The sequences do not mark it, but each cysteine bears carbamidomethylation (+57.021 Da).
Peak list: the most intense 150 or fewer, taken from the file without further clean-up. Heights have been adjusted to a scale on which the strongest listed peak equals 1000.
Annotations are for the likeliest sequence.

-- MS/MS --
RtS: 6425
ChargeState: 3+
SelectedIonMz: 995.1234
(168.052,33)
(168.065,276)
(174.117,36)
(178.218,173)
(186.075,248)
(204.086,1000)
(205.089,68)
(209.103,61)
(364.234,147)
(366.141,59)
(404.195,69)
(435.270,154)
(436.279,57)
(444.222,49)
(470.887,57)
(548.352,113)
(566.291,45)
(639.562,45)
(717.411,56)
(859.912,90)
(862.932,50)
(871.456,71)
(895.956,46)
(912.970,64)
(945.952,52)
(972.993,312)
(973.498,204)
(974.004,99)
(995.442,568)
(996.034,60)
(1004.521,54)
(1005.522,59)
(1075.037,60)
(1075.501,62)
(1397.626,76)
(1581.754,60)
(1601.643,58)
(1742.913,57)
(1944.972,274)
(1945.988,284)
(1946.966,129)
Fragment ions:
ion	m/z
b3	364.234
b4	435.270
b5	548.352
HexNAc-2H2O	168.065
HexNAc-H2O	186.075
HexNAc	204.086
HexHexNAc	366.141
Y0 2+	871.456
Y1 2+	972.993
Y1	1944.972
internal HA	209.103
HexNAc isotope	205.089
Y1 2+ isotope	973.498
Y1 2+ 2nd isotope	974.004
Y1 isotope	1945.988
Rank 1: LLHALGGDDFLGMLNR, glycosylated (about 1241 Da of glycan, composition uncertain) (90%)
Observed mass: 2982.348 Da

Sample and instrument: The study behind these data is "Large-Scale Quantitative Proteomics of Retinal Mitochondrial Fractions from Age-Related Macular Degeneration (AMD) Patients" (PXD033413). Origin (species): Homo sapiens. Experimental condition: material: retinal pigment epithelium, organelle-enriched fraction; clinical group: no AMD (Minnesota Grading System stage 1). The enzyme used for digestion was trypsin. Acquisition instrument: Orbitrap Fusion Lumos.